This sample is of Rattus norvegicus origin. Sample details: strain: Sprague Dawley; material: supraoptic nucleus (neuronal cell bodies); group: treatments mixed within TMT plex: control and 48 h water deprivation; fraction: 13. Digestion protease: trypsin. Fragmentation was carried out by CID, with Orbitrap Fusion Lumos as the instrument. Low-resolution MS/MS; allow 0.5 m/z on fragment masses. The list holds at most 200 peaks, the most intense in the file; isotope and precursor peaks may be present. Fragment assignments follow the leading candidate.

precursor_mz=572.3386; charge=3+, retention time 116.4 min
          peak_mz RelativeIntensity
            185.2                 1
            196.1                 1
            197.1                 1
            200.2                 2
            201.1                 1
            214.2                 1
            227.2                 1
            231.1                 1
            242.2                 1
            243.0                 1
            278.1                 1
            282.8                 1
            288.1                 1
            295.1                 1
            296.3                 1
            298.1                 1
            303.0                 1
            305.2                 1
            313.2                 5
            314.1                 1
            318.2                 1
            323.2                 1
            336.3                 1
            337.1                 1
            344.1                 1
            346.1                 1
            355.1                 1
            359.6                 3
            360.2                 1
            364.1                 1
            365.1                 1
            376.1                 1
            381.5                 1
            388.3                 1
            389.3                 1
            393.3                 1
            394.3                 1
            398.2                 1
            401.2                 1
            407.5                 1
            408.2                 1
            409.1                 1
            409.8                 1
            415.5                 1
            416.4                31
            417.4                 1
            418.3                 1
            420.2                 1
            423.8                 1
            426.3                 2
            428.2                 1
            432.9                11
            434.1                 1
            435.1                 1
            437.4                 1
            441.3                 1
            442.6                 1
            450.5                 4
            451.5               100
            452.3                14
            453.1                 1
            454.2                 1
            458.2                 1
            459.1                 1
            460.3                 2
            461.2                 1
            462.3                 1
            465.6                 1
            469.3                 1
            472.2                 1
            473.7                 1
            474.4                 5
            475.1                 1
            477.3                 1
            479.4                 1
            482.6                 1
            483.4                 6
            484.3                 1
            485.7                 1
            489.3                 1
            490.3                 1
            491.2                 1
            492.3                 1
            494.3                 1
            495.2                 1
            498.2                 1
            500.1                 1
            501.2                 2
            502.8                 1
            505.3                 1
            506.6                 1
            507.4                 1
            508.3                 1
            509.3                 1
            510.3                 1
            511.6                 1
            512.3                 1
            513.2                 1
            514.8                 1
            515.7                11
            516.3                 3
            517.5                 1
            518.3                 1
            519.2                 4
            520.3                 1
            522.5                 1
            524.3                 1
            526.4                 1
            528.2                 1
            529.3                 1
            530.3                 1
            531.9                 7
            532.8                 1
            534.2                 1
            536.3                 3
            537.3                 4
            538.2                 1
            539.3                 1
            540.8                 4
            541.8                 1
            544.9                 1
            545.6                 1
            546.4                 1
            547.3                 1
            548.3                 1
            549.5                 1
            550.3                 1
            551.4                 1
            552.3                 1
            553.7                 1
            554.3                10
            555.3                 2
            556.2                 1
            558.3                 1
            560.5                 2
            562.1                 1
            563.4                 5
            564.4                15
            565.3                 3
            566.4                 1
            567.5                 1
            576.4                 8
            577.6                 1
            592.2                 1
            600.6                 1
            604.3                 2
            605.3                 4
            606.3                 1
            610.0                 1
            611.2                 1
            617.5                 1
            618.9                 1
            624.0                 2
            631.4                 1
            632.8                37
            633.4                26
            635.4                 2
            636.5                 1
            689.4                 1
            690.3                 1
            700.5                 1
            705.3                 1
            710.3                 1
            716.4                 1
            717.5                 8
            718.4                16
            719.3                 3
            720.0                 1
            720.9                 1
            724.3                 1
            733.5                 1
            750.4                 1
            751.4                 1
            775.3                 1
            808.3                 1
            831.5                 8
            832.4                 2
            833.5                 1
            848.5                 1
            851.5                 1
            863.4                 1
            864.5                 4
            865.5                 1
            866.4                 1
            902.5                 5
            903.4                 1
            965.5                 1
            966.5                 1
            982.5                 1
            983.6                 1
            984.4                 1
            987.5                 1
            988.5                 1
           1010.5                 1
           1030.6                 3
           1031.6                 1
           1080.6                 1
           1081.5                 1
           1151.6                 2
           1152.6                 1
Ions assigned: 451.5 y1; 564.4 y2; 632.8 b8^2; 624.0 b8-H2O^2; 537.3 a2
Peptide: [+304.2071]-LFWVDADLK[+304.2071] [probable]
Modified residues: a TMTpro tag on the N-terminus and a TMTpro tag on K9
Elemental formula: C70[13C]14H129N13[15N]4O20
Mass error: -0.7 ppm
Intensity explained: 35%
Order not fixed by the main ion series: L1-D7